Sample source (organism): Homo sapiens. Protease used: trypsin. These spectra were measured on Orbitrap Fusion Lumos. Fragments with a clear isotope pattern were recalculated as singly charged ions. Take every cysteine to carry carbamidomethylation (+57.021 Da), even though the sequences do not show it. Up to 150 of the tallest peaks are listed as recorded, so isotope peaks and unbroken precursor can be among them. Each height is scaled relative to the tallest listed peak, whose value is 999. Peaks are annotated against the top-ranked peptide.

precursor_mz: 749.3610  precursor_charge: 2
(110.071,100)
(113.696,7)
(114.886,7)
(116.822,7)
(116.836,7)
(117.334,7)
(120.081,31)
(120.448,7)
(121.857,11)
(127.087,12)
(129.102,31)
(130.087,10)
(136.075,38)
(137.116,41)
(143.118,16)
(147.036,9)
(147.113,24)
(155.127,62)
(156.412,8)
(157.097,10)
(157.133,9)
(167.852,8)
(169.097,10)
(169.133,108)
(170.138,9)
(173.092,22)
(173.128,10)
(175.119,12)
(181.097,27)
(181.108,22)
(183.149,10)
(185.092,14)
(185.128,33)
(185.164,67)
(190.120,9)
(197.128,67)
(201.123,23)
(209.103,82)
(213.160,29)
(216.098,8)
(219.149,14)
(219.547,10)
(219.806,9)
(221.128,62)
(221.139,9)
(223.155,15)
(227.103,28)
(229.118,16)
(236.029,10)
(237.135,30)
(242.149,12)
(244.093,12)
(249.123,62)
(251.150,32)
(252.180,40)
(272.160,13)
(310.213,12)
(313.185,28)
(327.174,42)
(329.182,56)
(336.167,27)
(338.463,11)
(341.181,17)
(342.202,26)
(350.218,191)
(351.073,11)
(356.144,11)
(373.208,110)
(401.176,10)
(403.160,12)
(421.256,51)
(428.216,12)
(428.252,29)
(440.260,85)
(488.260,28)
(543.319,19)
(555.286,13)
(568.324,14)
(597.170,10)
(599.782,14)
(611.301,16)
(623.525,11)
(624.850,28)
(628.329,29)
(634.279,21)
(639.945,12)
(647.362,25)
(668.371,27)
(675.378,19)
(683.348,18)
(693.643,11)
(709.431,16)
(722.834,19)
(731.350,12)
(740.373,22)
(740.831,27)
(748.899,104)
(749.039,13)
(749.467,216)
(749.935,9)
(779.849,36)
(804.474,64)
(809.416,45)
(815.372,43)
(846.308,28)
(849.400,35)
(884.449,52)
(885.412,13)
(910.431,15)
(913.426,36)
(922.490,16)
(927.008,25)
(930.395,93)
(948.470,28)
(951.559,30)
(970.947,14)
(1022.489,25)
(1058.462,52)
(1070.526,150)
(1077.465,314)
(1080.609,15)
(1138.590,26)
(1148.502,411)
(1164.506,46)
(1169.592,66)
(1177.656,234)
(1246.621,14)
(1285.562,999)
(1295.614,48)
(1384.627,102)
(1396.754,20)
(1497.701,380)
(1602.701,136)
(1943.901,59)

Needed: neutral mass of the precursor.
That works out to 1496.707 Da: (m/z − 1.00728) × 2.

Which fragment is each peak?
155.127 is y1 +K[Label:13C(6)15N(2)] | 327.174 is y3 +GD | 440.260 is y4 +L | 555.286 is y5 +D | 815.372 is y7 +ME | 930.395 is y8 +D | 1077.465 is y9 +F | 1148.502 is y10 +A | 1285.562 is y11 +H | 1384.627 is y12 +V | 213.160 is b2 +IV | 350.218 is b3 +H | 421.256 is b4 +A | 568.324 is b5 +F | 683.348 is b6 +D | 1058.462 is b9 +MED | 137.116 is y1-H2O | 634.279 is y11-H2O++ | 185.164 is a2 | 181.108 is internal-HA-CO | 201.123 is internal-DL-CO | 209.103 is internal-HA | 229.118 is internal-DL | 237.135 is internal-VH | 110.071 is imm(H) | 120.081 is imm(F)

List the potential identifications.
IVHAFDMEDLGDK[Label:13C(6)15N(2)]
Match probability: 99%
Other candidates: none

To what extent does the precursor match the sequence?
The deviation from the calculated m/z of 749.3603 is +0.9 ppm.